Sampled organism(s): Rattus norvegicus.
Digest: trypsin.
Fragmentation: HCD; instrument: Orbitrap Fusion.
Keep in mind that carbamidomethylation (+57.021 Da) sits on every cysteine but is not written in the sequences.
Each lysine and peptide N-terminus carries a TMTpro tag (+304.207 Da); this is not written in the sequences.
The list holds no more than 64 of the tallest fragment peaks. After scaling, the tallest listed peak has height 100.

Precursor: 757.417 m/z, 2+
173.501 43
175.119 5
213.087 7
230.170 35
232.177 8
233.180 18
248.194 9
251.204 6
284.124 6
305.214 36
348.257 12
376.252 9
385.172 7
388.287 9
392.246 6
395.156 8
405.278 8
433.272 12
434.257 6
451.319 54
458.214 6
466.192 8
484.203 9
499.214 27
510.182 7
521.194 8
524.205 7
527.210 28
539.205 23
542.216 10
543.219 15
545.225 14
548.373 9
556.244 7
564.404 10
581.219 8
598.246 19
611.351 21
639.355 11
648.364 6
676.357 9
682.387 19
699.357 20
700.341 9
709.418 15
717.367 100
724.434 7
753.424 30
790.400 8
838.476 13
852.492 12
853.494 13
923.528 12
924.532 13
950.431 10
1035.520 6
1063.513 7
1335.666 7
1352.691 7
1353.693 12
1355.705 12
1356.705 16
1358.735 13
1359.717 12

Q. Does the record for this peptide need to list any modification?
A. The answer is no.

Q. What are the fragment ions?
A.
y1 451.319
y2 564.404
y3 724.434
y4 838.476
b1 433.272
b3 676.357
b4 790.400
b5 950.431
b6 1063.513
a1 405.278
a3 648.364
a6 1035.520
tag ion 305.214

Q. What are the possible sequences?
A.
* QNENCLK, 98%